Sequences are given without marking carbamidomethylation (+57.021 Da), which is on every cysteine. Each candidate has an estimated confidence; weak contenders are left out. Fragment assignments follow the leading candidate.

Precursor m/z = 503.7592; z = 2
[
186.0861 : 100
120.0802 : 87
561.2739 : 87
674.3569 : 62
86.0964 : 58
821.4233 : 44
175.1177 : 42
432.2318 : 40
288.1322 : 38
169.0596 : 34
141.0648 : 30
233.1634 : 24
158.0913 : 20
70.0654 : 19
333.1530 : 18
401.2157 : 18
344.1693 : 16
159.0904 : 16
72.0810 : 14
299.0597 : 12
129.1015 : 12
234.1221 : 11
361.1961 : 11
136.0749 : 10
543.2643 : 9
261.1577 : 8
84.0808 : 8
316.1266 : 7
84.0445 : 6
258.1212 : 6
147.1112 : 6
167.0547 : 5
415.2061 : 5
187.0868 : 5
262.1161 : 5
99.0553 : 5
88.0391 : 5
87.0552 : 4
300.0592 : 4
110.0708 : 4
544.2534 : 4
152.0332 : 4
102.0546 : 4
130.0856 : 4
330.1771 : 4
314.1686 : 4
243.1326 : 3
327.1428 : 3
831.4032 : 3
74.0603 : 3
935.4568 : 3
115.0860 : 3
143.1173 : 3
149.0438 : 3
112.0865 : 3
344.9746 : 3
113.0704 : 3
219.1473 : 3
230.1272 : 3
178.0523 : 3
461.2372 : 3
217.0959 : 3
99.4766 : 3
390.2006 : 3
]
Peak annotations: 84.04 is imm. E-H2O, 86.10 is imm. L/I, 87.06 is imm. N, 102.05 is imm. E, 112.09 is imm. R-NH3, 120.08 is imm. F, 158.09 is a2, 159.09 is imm. W, 169.06 is b2-NH3, 175.12 is y1, 186.09 is b2, 230.13 is AW-CO internal, 233.16 is FL-CO internal, 234.12 is NF-CO internal, 243.13 is LE internal, 258.12 is AW internal, 261.16 is FL internal, 262.12 is NF internal, 314.17 is LEA internal, 316.13 is b3-NH3, 333.15 is b3, 344.17 is y2-NH3, 361.20 is y2, 390.20 is FLE internal, 415.21 is y3-NH3, 432.23 is y3, 461.24 is FLEA internal, 543.26 is y4-H2O, 561.27 is y4, 674.36 is y5, 821.42 is y6
Sequence: ANFLEAWR, 99%
PTMs: none
Share of listed intensity explained: 75%
Bonds covered: 6 of 7
Organism: Phaeodactylum tricornutum
Observed mass: 1005.504 Da
Order taken from the database: A1-N2

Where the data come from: Sampled organism(s): Phaeodactylum tricornutum. Recorded for this sample: material: cells. The protease used was trypsin. These spectra were measured on Q Exactive Plus.